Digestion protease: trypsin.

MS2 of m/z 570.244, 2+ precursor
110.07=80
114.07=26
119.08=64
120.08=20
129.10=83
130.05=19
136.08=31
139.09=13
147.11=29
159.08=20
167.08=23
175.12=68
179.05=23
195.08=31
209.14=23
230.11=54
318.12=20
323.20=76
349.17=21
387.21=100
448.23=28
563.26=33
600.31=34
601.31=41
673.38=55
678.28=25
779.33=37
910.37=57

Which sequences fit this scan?
- TQMTDDIC(cam)R (confidence 0.99)

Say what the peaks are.
175.12 -> y1, 230.11 -> b2, 318.12 -> y2-NH3, 448.23 -> y3, 563.26 -> y4, 678.28 -> y5, 779.33 -> y6, 910.37 -> y7

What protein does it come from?
Vitamin K-dependent protein Z (Proz_predicted, A6IWJ9), residues 221 to 229 (not unique: other genes encoding it, 1).

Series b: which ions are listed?
b2.